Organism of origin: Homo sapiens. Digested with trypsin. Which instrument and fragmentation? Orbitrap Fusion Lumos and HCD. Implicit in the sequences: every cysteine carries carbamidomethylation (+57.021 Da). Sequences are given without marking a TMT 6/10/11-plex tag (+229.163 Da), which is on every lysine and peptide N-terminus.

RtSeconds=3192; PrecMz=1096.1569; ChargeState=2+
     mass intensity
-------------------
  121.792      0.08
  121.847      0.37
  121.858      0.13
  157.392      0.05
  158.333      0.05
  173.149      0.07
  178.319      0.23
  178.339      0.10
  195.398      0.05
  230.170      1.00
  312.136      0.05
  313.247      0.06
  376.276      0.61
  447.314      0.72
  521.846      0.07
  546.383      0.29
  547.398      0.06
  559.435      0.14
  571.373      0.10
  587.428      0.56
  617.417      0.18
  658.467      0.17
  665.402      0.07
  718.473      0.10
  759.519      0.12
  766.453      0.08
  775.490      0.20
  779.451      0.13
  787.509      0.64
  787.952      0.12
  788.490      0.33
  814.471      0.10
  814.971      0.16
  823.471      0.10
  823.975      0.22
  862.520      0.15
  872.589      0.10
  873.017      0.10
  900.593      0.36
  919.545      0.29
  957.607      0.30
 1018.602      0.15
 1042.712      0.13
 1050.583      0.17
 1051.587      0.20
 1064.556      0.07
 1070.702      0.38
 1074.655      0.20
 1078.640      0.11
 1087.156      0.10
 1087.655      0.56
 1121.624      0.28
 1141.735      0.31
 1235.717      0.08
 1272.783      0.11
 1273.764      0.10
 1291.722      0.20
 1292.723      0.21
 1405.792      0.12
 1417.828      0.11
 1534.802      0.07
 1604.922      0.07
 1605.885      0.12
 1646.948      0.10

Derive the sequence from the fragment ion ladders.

Precursor: m/z 1096.1569; charge: 2+; neutral mass: 2190.299 Da.

y series read C-terminus first; origin at water plus a proton (19.018):
y1 376.276: +357.258 = K(+229.16)
y2 447.314: +71.038 = A
y3 546.383: +99.069 = V
y4 617.417: +71.034 = A
y5 718.473: +101.056 = T
y6 775.490: +57.017 = G
y7 862.520: +87.030 = S
y8 919.545: +57.025 = G
y9 1050.583: +131.038 = M
y10 1121.624: +71.041 = A
y12 1291.722: +170.098 = a gap that could be A + V, or G + L/I
Whole peptide (MH+) minus the last y ion: 899.58 = an unresolved gap

Reading from the N-terminal end, the b series starts at a proton (1.007):
b1 587.428: +586.421 = K(+229.16) with the terminal +229.16
b2 658.467: +71.039 = A
b3 787.509: +129.042 = E
b4 900.593: +113.084 = L/I
b5 957.607: +57.014 = G
b6 1070.702: +113.095 = L/I
b7 1141.735: +71.033 = A
b8 1272.783: +131.048 = M

Peptide matched to the spectrum: KAEIGIAMGSGTAVAK, computed mass 2190.301 Da. The masses do not tell L from I, so that choice is not read from the ladders.

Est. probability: 99%
Peak annotations: 230.170 whole tag, 447.314 y2, 787.509 b3, 376.276 y1, 587.428 b1, 1087.655 precursor-NH3++, 1070.702 b6, 900.593 b4, 1141.735 b7, 957.607 b5, 546.383 y3, 919.545 y8, 1121.624 y10, 1292.723 y12 M+1, 775.490 y6, 1291.722 y12, 1051.587 y9 M+1, 617.417 y4, 1050.583 y9, 658.467 b2, 814.971 b13-H2O++ M+1, 862.520 y7, 559.435 a1, 787.952 b12++, 759.519 a3, 1272.783 b8, 873.017 b14++, 718.473 y5, 814.471 b13-H2O++, 823.471 b13++, 1087.156 precursor-H2O++, 665.402 b9++